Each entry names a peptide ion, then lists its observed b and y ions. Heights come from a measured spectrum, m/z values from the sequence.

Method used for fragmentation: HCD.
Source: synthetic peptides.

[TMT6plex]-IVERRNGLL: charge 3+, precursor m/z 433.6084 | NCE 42
132.102, 0.460 [y1]; 245.186, 0.040 [y2];
343.254, 1.000 [b1]; 364.237, 0.110 [b4++];
364.730, 0.200 [y6++]; 429.251, 0.020 [y7++];
442.323, 0.360 [b2]; 478.785, 0.170 [y8++];
499.309, 0.070 [b6++]; 527.820, 0.040 [b7++];
571.365, 0.320 [b3]; 572.352, 0.160 [y5]

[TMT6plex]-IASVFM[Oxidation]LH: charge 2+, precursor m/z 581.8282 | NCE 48
156.077, 1.000 [y1]; 269.161, 0.080 [y2];
343.254, 0.240 [b1]; 414.291, 0.270 [b2];
501.323, 0.830 [b3]; 600.392, 0.670 [b4];
747.460, 0.360 [b5]

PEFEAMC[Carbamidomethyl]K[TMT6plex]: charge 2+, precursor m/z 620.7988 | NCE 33
227.103, 1.000 [b2]; 374.171, 0.350 [b3];
376.276, 0.650 [y1]; 503.214, 0.190 [b4];
536.306, 0.780 [y2]; 574.251, 0.080 [b5];
667.347, 0.660 [y3]; 738.384, 0.700 [y4];
867.427, 0.340 [y5]; 1014.495, 0.420 [y6];
1143.538, 0.110 [y7]

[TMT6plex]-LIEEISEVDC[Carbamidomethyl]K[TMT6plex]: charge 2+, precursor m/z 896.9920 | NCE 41
343.254, 1.000 [b1]; 376.276, 0.190 [y1];
456.338, 0.340 [b2]; 536.306, 0.510 [y2];
585.381, 0.380 [b3]; 651.333, 0.120 [y3];
714.424, 0.420 [b4]; 750.402, 0.080 [y4];
827.508, 0.090 [b5]; 879.444, 0.030 [y5];
914.540, 0.070 [b6]; 966.476, 0.080 [y6];
1043.582, 0.050 [b7]; 1079.560, 0.030 [y7];
1142.651, 0.020 [b8]; 1208.603, 0.020 [y8];
1257.678, 0.020 [b9]; 1337.646, 0.020 [y9];
1450.730, 0.010 [y10]

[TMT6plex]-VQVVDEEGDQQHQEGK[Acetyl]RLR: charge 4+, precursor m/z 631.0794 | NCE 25
329.239, 0.030 [b1]; 336.219, 0.030 [y5++];
441.241, 0.030 [y10+++]; 457.297, 0.390 [b2];
464.770, 0.030 [y7++]; 479.583, 0.020 [y11+++];
498.590, 0.090 [y12+++]; 533.299, 0.070 [y8++];
541.605, 0.080 [y13+++]; 556.366, 1.000 [b3];
584.619, 0.070 [y14+++]; 597.329, 0.060 [y9++];
622.961, 0.230 [y15+++]; 655.434, 0.330 [b4];
655.984, 0.100 [y16+++]; 661.358, 0.140 [y10++];
718.871, 0.110 [y11++]; 747.382, 0.700 [y12++];
770.461, 0.230 [b5]; 811.903, 0.320 [y13++];
876.425, 0.200 [y14++]; 899.504, 0.100 [b6];
925.940, 0.070 [b14++]; 933.938, 0.790 [y15++];
983.472, 0.110 [y16++]; 1028.546, 0.030 [b7]

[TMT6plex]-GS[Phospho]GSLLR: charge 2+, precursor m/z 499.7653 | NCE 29
175.119, 1.000 [y1]; 287.192, 0.050 [b1];
288.203, 0.170 [y2]; 401.287, 0.090 [y3];
454.190, 0.160 [b2]; 488.319, 0.040 [y4];
545.341, 0.370 [y5]; 598.244, 0.070 [b4];
711.328, 0.100 [b5]; 824.412, 0.240 [b6]

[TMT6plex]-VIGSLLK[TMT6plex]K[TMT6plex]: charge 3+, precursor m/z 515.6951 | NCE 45
329.239, 1.000 [b1]; 367.270, 0.050 [y2++];
376.276, 0.610 [y1]; 423.812, 0.090 [y3++];
442.323, 0.320 [b2]; 480.355, 0.070 [y4++];
499.344, 0.210 [b3]; 523.871, 0.060 [y5++];
552.381, 0.280 [y6++]; 585.405, 0.060 [b7++];
586.376, 0.490 [b4]; 608.923, 0.330 [y7++];
699.460, 0.350 [b5]; 733.534, 0.150 [y2];
812.544, 0.240 [b6]; 846.618, 0.110 [y3];
959.702, 0.040 [y4]; 1046.734, 0.030 [y5];
1103.755, 0.110 [y6]; 1216.839, 0.070 [y7]

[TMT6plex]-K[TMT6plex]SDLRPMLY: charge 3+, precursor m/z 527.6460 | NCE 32
182.081, 0.170 [y1]; 294.218, 0.060 [b1++];
295.165, 0.060 [y2]; 337.734, 0.040 [b2++];
395.247, 1.000 [b3++]; 451.789, 0.090 [b4++];
523.258, 0.080 [y4]; 529.840, 0.140 [b5++];
578.366, 0.020 [b6++]; 643.886, 0.070 [b7++];
679.360, 0.010 [y5]; 700.428, 0.050 [b8++];
789.487, 0.030 [b3]; 792.444, 0.680 [y6];
994.503, 0.070 [y8]

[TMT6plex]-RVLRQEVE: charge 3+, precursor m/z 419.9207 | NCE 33
148.060, 1.000 [y1]; 193.639, 0.296 [b1++];
247.129, 0.185 [y2]; 377.766, 0.296 [b4++];
441.795, 0.074 [b5++]; 506.317, 0.667 [b6++];
555.851, 0.111 [b7++]; 773.415, 0.074 [y6];
872.484, 0.111 [y7]

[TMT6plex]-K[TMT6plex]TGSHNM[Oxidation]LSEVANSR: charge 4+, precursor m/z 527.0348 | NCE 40
175.119, 0.200 [y1]; 262.151, 0.060 [y2];
294.218, 0.030 [b1++]; 323.868, 0.230 [b5+++];
361.882, 1.000 [b6+++]; 373.252, 0.060 [b3++];
376.194, 0.080 [y3]; 410.894, 0.240 [b7+++];
416.768, 0.500 [b4++]; 447.231, 0.340 [y4];
448.588, 0.020 [b8+++]; 485.298, 0.920 [b5++];
542.319, 0.480 [b6++]; 546.299, 0.360 [y5];
577.315, 0.050 [b12+++]; 587.428, 0.020 [b1];
615.837, 0.040 [b7++]; 675.342, 0.300 [y6];
762.374, 0.600 [y7]; 780.416, 0.020 [b10++];
832.529, 0.040 [b4]; 875.458, 0.190 [y8]

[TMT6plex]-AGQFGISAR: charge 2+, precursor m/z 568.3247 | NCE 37
175.119, 1.000 [y1]; 246.156, 0.110 [y2];
301.207, 0.300 [b1]; 333.188, 0.100 [y3];
358.229, 0.140 [b2]; 446.272, 0.050 [y4];
486.287, 0.590 [b3]; 503.294, 0.140 [y5];
633.356, 0.260 [b4]; 650.362, 0.140 [y6];
690.377, 0.850 [b5]; 778.421, 0.060 [y7];
803.461, 0.280 [b6]; 835.442, 0.300 [y8];
890.493, 0.210 [b7]; 961.530, 0.150 [b8]